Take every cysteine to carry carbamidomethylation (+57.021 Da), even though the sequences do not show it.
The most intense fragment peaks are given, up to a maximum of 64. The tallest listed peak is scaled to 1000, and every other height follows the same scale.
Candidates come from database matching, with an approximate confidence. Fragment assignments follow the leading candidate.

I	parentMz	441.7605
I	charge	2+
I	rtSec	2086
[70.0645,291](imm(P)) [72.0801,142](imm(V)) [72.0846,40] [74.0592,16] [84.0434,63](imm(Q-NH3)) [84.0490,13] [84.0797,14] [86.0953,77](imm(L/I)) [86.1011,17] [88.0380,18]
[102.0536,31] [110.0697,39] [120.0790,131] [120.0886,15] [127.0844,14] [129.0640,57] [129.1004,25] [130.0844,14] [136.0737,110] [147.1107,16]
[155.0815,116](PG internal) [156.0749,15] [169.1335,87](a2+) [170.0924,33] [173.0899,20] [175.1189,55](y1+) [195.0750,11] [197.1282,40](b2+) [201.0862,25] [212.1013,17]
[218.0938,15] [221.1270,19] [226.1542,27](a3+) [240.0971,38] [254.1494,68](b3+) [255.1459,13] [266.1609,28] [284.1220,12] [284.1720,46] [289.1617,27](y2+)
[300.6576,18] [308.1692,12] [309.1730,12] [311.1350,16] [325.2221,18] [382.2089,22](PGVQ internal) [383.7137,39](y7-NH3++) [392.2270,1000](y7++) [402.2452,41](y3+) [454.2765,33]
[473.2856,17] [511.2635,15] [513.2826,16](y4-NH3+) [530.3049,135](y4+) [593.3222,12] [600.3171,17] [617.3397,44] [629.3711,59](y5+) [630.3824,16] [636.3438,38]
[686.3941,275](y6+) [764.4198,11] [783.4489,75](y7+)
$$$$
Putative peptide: VPGVQINR (prob. 99%)
Theoretical neutral mass: 881.5083 Da
Precursor mass error: -2.1 ppm
Neutral mass: 881.506 Da

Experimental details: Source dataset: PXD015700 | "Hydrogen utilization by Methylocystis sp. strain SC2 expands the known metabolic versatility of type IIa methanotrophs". Taxonomy: Methylocystis hydrogenophila. Conditions of this sample: strain: SC2; material: cells. The proteins were cleaved with trypsin. For these measurements the instrument was Q Exactive.